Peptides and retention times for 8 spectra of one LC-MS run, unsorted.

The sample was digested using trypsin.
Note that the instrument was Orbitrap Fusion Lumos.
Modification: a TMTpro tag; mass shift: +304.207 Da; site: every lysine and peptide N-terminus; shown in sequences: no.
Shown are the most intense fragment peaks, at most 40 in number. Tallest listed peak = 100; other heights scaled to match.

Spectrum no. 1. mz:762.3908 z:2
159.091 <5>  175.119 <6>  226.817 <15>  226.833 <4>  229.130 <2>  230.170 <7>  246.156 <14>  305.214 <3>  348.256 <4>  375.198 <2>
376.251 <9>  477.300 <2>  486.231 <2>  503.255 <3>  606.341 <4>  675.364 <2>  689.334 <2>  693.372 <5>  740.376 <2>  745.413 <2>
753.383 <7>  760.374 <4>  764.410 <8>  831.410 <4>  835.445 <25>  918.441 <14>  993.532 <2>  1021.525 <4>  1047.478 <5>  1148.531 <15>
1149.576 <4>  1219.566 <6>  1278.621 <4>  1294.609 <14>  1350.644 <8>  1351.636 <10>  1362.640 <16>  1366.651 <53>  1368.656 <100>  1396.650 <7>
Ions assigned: 175.12 is y1 +R, 246.16 is y2 +A, 375.20 is y3 +E, 503.26 is y4 +Q, 689.33 is y5 +W, 760.37 is y6 +A, 831.41 is y7 +A, 918.44 is y8 +S, 1047.48 is y9 +E, 1148.53 is y10 +T, 376.25 is b1 +A, 477.30 is b2 +T, 606.34 is b3 +E, 693.37 is b4 +S, 764.41 is b5 +A, 835.45 is b6 +A, 1021.53 is b7 +W, 1149.58 is b8 +Q, 1278.62 is b9 +E, 229.13 is y2-NH3, 486.23 is y4-NH3, 675.36 is b4-H2O, 348.26 is a1, 993.53 is a7, 753.38 is precursor-H2O²⁺, 159.09 is W immonium, 305.21 is tag ion
Call: ATESAAWQEAR
Estimated probability: 0.99
Next best: none
RT: 44.6 min

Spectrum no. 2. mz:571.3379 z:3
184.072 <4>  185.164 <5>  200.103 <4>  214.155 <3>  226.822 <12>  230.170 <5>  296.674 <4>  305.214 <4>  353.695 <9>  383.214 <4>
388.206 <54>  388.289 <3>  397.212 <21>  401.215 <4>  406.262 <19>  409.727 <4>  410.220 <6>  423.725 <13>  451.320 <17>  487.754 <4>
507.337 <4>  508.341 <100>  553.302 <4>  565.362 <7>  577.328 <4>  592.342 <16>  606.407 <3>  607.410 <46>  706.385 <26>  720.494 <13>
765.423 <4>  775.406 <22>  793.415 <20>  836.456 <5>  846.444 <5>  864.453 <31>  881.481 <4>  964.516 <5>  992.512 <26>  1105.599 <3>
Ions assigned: 451.32 is y1 +K, 508.34 is y2 +G, 607.41 is y3 +V, 720.49 is y4 +L, 406.26 is b1 +T, 592.34 is b2 +W, 706.39 is b3 +N, 793.42 is b4 +S, 864.45 is b5 +A, 992.51 is b6 +Q, 1105.60 is b7 +L, 775.41 is b4-H2O, 846.44 is b5-H2O, 765.42 is a4, 836.46 is a5, 964.52 is a6, 200.10 is internal-AQ, 305.21 is tag ion
Call: TWNSAQLVGK
Estimated probability: 0.99
Next best: none
RT: 64.8 min

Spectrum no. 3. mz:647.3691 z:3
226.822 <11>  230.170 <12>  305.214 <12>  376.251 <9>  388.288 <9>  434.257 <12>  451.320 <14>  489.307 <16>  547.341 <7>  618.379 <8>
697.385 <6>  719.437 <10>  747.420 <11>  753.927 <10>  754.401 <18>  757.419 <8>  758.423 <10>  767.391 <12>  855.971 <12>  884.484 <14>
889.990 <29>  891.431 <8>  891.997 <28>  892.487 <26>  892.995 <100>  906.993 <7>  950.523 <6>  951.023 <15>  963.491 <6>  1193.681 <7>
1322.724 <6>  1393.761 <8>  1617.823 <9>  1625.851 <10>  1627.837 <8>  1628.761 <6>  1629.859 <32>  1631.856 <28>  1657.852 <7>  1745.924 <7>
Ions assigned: 451.32 is y1 +K, 489.31 is y6²⁺, 1193.68 is y8 +SE, 1322.72 is y9 +E, 1393.76 is y10 +A, 697.39 is y10²⁺, 753.93 is y11²⁺ +L, 434.26 is b1 +E, 547.34 is b2 +L, 618.38 is b3 +A, 747.42 is b4 +E, 963.49 is b6 +SE, 719.44 is y3-NH3, 305.21 is tag ion
Call: ELAESEGAIERK
Estimated probability: 0.99
Next best: none
RT: 51.4 min

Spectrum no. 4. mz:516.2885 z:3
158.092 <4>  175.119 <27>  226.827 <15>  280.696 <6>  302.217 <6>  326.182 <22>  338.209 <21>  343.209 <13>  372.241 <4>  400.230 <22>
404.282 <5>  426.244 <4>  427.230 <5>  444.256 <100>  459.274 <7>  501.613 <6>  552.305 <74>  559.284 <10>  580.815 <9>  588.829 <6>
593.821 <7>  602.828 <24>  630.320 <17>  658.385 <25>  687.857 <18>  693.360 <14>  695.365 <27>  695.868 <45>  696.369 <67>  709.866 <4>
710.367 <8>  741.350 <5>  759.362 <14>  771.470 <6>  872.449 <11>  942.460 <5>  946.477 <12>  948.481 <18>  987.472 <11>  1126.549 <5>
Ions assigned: 175.12 is y1 +R, 343.21 is y3 +PA, 444.26 is y4 +T, 559.28 is y5 +D, 630.32 is y6 +A, 759.36 is y7 +E, 872.45 is y8 +I, 987.47 is y9 +D, 404.28 is b1 +V, 280.70 is b2²⁺ +R, 338.21 is b3²⁺ +D, 459.27 is b5²⁺ +IE, 552.31 is b7²⁺ +AD, 602.83 is b8²⁺ +T, 158.09 is y1-NH3, 326.18 is y3-NH3, 426.24 is y4-H2O, 427.23 is y4-NH3, 741.35 is y7-H2O, 1126.55 is y10-NH3, 658.39 is b3-NH3, 771.47 is b4-NH3, 593.82 is b8-H2O²⁺
Call: VRDIEADTPAR
Estimated probability: 0.99
Next best: none
RT: 42.3 min

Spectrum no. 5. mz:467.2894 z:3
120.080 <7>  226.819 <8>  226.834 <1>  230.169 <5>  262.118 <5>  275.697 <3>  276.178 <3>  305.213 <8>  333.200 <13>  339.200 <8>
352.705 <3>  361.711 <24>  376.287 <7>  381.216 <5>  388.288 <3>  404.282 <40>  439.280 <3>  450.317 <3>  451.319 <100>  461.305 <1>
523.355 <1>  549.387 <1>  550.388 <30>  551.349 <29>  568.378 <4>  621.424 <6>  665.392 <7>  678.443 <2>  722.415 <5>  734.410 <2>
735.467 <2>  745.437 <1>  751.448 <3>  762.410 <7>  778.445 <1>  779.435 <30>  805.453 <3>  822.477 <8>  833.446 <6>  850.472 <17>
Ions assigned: 451.32 is y1 +K, 550.39 is y2 +V, 275.70 is y2²⁺, 621.42 is y3 +A, 678.44 is y4 +G, 735.47 is y5 +G, 404.28 is b1 +V, 551.35 is b2 +F, 665.39 is b3 +N, 722.42 is b4 +G, 779.44 is b5 +G, 850.47 is b6 +A, 762.41 is b5-NH3, 833.45 is b6-NH3, 376.29 is a1, 523.36 is a2, 822.48 is a6, 262.12 is internal-FN, 120.08 is F immonium, 305.21 is tag ion
Call: VFNGGAVK
Estimated probability: 0.99
Next best: none
RT: 58.1 min

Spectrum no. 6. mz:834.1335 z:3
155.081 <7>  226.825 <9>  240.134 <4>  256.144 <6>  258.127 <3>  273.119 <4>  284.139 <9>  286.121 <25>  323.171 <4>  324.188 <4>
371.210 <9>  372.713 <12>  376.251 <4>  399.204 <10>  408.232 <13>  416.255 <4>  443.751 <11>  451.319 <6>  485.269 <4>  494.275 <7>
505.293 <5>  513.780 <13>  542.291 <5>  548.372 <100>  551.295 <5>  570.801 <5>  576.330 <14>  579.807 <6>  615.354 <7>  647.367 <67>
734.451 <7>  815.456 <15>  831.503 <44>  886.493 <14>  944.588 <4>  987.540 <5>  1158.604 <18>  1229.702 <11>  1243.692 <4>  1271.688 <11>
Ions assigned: 451.32 is y1 +K, 548.37 is y2 +P, 734.45 is y3 +W, 831.50 is y4 +P, 416.26 is y4²⁺, 944.59 is y5 +L, 1229.70 is y8 +PGM, 615.35 is y8²⁺, 376.25 is b1 +A, 505.29 is b2 +E, 576.33 is b3 +A, 647.37 is b4 +A, 815.46 is b6 +PA, 886.49 is b7 +A, 987.54 is b8 +T, 1158.60 is b11 +GGG, 1271.69 is b12 +I, 1243.69 is a12, 155.08 is internal-PG, 240.13 is internal-AAP, 256.14 is internal-PW-CO, 273.12 is internal-TGGG, 284.14 is internal-PW, 286.12 is internal-PGM, 399.20 is internal-IPGM, 494.28 is internal-LPWP
Call: AEAAPAATGGGIPGMLPWPK
Estimated probability: 0.99
Next best: none
RT: 84.6 min

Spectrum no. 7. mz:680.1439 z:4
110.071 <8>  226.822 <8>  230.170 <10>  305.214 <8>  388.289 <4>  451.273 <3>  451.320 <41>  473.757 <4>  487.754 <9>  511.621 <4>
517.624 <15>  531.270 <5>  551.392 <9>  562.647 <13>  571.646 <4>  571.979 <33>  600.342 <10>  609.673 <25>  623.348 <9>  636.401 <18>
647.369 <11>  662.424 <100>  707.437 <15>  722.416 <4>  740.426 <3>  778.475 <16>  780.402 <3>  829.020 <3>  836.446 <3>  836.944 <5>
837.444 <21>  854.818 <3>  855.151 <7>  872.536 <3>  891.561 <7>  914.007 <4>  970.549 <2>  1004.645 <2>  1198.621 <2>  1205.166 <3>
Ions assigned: 451.32 is y1 +K, 636.40 is y3 +GQ, 707.44 is y4 +A, 778.48 is y5 +A, 891.56 is y6 +I, 1004.65 is y7 +L, 829.02 is y10²⁺ +GKY, 872.54 is y11²⁺ +S, 623.35 is b3 +GFN, 722.42 is b4 +V, 837.44 is b5 +D, 487.75 is b6²⁺ +H, 531.27 is b7²⁺ +S, 517.62 is b9³⁺ +GK, 571.98 is b10³⁺ +Y, 914.01 is b11²⁺ +L, 609.67 is b11³⁺, 970.55 is b12²⁺ +I, 647.37 is b12³⁺, 740.43 is internal-SGKY, 110.07 is H immonium, 305.21 is tag ion
Call: GFNVDHSGKYLIAAGQK
Estimated probability: 0.99
Next best: none
RT: 63.9 min

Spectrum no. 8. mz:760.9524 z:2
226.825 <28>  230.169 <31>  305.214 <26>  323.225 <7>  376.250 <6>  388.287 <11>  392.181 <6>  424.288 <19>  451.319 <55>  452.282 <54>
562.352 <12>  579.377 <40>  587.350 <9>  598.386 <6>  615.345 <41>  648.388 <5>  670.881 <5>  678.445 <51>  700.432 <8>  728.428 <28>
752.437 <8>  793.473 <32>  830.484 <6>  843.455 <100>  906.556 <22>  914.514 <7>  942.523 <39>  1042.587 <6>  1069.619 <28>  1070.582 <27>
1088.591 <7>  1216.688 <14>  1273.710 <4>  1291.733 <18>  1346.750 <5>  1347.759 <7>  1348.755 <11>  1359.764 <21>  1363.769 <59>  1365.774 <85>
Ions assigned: 451.32 is y1 +K, 579.38 is y2 +Q, 678.45 is y3 +V, 793.47 is y4 +D, 906.56 is y5 +L, 1069.62 is y6 +Y, 452.28 is b1 +F, 615.35 is b2 +Y, 728.43 is b3 +L, 843.46 is b4 +D, 942.52 is b5 +V, 1070.58 is b6 +Q, 562.35 is y2-NH3, 424.29 is a1, 587.35 is a2, 700.43 is a3, 1042.59 is a6, 752.44 is precursor-NH3²⁺, 392.18 is internal-YLD, 305.21 is tag ion
Call: FYLDVQK
Estimated probability: 0.99
Next best: none
RT: 74.4 min